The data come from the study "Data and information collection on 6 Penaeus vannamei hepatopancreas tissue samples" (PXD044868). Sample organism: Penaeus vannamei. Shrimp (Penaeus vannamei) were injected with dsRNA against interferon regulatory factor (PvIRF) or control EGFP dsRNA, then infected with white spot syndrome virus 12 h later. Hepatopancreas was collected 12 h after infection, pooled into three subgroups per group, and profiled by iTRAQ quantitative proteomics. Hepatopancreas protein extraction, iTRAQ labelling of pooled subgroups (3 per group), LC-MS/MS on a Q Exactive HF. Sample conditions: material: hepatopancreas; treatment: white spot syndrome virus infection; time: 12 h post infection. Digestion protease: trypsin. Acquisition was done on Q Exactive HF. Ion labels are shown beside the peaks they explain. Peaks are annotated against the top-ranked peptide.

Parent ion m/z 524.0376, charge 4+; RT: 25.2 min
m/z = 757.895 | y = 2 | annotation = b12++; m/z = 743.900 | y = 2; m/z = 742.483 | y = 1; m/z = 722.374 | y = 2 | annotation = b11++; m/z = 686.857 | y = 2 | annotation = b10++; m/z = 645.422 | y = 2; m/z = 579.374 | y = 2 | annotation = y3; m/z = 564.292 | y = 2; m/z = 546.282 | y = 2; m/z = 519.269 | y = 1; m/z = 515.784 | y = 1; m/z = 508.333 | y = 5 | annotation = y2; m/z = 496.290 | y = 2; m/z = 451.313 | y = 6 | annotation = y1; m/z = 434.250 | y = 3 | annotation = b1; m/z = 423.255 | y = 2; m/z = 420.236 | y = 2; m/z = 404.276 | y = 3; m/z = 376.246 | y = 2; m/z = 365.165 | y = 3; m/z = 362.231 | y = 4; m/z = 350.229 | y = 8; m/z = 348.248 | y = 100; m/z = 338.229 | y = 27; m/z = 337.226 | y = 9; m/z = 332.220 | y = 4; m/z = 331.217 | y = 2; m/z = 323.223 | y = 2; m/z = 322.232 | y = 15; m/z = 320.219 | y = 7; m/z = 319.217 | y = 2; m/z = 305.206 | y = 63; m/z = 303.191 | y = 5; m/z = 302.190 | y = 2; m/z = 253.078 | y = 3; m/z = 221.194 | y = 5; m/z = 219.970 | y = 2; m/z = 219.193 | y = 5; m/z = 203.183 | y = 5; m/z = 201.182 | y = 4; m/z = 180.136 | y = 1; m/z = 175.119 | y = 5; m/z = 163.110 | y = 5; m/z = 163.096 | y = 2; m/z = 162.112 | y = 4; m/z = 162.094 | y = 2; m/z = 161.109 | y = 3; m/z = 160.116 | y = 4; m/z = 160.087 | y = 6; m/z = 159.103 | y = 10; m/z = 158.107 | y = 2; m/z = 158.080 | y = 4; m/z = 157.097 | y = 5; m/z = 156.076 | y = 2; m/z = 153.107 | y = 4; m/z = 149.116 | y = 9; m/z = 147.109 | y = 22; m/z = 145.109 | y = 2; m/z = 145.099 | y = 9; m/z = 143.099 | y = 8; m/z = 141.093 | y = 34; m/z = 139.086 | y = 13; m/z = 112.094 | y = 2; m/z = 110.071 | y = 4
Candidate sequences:
1. [iTRAQ8plex]-ESSGPLDRPEAAAGK[iTRAQ8plex] (prob. 0.90)
Calculated monoisotopic mass: 2092.1374 Da; Explained intensity: 4%; Bonds covered: 6 of 14; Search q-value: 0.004; Observed mass: 2092.121 Da; Residues the ladder does not order: S2-E10